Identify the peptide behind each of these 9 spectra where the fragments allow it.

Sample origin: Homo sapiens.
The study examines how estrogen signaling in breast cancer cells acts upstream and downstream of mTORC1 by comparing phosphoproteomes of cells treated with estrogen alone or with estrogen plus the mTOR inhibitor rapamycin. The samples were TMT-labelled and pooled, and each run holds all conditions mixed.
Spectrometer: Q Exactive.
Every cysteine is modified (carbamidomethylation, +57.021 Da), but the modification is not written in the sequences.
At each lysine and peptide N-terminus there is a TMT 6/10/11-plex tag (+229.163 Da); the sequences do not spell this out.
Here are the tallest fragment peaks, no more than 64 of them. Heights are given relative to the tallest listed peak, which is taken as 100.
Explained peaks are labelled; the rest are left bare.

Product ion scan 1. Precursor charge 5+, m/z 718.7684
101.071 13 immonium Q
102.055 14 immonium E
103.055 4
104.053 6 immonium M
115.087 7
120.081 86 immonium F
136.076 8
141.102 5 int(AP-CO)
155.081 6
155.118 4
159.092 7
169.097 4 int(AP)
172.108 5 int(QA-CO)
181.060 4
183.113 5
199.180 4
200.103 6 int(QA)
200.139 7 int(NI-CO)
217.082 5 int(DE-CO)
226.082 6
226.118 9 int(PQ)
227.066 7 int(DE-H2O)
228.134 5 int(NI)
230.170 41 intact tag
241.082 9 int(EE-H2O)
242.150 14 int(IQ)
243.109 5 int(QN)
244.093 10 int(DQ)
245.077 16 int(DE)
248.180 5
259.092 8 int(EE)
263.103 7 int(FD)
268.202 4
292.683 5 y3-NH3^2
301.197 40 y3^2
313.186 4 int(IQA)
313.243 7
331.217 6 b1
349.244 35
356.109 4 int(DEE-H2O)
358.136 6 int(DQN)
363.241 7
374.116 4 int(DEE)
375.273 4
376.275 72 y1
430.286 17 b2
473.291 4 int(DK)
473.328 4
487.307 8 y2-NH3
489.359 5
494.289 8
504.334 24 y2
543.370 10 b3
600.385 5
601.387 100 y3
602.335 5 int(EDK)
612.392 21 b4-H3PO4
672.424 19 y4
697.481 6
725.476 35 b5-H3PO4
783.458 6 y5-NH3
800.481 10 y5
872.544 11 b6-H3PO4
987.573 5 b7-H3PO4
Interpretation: TVLS[+79.9663]LFDEEEDKMEDQNIIQAPQK selected as M+2
Conf.: fairly confident
Not ruled out: TVLS[+79.9663]LFDEEEDKMEDQN[+0.9840]IIQAPQK selected as M+1 [doubtful]
Share of listed intensity explained: 83% | Neutral mass: 3588.806 Da (M+2 peak)

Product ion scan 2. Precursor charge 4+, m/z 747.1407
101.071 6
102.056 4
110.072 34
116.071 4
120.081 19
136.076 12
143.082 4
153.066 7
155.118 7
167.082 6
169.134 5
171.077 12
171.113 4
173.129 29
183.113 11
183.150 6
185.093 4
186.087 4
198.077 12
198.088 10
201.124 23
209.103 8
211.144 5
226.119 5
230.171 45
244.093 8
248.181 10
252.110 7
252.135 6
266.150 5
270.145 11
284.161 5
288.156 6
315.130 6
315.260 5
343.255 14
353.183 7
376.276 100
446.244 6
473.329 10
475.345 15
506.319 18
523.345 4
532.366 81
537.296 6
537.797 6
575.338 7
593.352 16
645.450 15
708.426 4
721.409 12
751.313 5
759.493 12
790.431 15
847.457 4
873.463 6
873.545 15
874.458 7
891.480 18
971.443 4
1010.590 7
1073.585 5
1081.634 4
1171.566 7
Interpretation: no peptide assigned
Neutral mass: 2984.534 Da

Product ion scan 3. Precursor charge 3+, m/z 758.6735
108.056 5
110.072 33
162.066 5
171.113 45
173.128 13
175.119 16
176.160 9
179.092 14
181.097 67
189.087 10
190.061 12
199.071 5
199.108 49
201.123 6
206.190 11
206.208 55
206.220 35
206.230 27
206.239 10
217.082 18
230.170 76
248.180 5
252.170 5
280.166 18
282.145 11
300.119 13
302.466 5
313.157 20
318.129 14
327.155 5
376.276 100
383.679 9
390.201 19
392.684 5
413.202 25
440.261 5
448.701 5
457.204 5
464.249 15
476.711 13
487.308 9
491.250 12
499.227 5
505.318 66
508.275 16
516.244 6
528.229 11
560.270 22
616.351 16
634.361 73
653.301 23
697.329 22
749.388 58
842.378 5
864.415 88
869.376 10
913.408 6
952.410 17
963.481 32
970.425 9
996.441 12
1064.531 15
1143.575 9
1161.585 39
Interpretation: no peptide assigned
Neutral mass: 2272.999 Da

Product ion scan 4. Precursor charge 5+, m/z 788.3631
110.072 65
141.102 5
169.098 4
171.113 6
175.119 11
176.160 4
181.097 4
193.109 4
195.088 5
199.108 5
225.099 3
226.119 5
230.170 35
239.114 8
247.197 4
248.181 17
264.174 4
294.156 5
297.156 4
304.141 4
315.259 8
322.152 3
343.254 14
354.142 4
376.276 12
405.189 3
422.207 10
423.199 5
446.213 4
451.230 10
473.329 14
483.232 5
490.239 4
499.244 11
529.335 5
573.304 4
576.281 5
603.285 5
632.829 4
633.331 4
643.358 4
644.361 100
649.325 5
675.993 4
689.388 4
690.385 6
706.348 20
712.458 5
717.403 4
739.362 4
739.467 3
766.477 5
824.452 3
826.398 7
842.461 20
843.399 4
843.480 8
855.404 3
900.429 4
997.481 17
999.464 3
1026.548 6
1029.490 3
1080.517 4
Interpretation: none found
Neutral mass: 3936.779 Da

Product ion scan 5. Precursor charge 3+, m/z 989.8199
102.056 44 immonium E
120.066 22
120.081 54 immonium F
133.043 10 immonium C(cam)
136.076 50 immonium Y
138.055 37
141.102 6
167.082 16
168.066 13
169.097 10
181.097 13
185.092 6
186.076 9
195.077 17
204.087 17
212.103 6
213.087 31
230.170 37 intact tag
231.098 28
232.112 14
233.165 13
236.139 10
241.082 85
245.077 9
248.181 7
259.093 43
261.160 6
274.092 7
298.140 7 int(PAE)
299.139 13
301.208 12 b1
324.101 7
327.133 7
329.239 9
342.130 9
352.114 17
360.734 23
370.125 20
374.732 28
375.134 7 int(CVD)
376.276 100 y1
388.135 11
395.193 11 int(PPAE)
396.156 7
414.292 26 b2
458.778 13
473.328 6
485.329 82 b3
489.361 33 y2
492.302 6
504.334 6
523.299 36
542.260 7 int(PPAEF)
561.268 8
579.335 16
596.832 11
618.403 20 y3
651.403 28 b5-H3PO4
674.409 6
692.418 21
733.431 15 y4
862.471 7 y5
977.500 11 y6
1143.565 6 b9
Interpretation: ALAPS[+79.9663]PPAEFIYYCVDEDELK selected as M+2
Conf.: confident
Share of listed intensity explained: 45% | Neutral mass: 2966.438 Da (M+2 peak)

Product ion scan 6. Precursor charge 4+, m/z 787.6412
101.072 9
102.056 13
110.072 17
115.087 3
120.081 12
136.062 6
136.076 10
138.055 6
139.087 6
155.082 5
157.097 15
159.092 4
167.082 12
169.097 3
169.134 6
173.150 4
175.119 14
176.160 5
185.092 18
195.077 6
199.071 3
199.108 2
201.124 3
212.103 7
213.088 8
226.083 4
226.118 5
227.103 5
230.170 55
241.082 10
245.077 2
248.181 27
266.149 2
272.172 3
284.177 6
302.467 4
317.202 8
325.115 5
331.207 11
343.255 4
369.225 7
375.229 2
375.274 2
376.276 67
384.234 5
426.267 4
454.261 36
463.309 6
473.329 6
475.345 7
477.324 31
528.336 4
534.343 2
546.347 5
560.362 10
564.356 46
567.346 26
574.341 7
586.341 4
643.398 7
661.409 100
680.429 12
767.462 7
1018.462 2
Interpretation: unidentified
Neutral mass: 3146.536 Da

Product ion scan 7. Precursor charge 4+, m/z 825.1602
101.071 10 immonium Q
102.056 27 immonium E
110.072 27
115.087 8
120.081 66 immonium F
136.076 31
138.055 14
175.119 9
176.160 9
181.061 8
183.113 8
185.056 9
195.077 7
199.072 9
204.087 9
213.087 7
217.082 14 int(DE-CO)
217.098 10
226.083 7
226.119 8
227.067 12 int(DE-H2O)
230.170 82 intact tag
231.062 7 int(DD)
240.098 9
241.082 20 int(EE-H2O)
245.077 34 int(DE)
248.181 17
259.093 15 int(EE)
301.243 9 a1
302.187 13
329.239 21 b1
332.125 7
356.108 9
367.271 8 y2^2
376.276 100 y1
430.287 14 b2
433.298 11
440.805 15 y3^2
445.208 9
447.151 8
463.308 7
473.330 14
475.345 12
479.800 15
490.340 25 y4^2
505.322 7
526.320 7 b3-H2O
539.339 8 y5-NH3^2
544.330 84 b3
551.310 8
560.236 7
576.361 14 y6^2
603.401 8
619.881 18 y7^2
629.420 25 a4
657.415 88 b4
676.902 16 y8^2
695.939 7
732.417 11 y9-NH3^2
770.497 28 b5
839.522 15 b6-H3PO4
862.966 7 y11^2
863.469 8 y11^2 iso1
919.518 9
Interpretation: VTNIIS[+79.9663]FDDEEDEQNSGDVFKK selected as M+1
Conf.: confident
Share of listed intensity explained: 70% | Neutral mass: 3296.612 Da (M+1 peak)

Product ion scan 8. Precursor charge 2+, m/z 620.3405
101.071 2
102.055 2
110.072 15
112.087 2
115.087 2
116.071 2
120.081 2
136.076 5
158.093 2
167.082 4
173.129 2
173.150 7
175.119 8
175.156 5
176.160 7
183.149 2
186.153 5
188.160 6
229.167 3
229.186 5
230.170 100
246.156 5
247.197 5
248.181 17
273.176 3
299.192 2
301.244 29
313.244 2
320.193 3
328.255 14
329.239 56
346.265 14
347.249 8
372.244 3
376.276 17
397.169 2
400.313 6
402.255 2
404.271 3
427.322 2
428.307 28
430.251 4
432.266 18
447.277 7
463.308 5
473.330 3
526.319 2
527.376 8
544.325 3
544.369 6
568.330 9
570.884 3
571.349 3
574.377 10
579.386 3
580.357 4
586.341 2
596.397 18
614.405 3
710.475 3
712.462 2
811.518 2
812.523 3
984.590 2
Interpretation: none found
Neutral mass: 1238.666 Da

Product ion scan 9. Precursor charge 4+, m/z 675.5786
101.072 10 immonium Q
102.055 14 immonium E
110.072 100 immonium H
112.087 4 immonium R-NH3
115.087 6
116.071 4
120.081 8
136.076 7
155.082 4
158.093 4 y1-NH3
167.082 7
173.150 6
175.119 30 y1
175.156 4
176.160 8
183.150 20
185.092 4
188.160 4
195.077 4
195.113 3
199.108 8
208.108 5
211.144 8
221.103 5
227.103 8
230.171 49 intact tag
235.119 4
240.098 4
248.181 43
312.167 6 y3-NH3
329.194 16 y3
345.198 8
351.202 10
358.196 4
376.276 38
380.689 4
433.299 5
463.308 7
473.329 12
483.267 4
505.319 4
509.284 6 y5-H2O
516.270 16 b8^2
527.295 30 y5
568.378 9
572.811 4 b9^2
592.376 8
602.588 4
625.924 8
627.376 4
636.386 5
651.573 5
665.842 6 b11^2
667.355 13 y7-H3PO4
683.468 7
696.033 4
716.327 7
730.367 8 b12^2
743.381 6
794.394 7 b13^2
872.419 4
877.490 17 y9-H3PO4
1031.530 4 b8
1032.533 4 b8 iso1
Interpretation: RDTSGGIDLGEEQHPLGT[+79.9663]PTPGR
Conf.: fairly confident
Precursor mass error: -2.3 ppm | Share of listed intensity explained: 51% | Neutral mass: 2698.285 Da